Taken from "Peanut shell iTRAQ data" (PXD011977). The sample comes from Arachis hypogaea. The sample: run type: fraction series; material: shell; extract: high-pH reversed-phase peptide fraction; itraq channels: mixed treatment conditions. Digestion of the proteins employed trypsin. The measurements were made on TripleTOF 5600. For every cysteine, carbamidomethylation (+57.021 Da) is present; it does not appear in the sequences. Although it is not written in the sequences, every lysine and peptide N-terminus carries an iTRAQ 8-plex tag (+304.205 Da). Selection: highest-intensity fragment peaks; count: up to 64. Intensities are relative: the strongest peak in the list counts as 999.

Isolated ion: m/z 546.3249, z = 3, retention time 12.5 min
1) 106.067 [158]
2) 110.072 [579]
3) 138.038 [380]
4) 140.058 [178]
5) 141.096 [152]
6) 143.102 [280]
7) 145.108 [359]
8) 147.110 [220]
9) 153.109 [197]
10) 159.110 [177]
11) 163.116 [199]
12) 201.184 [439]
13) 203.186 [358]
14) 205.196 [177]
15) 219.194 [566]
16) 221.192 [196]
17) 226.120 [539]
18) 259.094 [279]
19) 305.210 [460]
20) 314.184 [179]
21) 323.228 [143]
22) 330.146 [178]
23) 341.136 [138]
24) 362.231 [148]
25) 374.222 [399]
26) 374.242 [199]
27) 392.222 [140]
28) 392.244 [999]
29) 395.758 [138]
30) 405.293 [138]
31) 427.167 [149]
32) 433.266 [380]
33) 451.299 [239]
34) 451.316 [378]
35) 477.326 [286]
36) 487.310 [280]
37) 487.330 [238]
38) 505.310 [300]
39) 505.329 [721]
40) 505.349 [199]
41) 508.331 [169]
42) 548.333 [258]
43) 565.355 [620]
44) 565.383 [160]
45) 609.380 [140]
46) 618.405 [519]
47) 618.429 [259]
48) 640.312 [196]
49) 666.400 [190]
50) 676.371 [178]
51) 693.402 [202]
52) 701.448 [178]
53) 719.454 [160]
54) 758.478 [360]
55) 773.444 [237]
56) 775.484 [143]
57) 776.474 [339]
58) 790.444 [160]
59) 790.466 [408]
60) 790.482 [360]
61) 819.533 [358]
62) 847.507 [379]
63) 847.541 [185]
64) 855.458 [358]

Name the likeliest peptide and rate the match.
SILTGAPQNK
Assignment confidence: 99%

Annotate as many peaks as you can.
305.210: tag ion
392.244: b1
451.316: y1
477.326: a2
487.310: b2-H2O
505.329: b2
548.333: y2-NH3
565.355: y2
618.405: b3
693.402: y3
701.448: b4-H2O
719.454: b4
758.478: b5-H2O
773.444: y4-NH3
776.474: b5
790.466: y4
847.507: b6

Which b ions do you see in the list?
b1, b2, b3, b4, b5 and b6.

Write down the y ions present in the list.
y1, y2, y3 and y4.

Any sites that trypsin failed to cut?
Zero missed sites.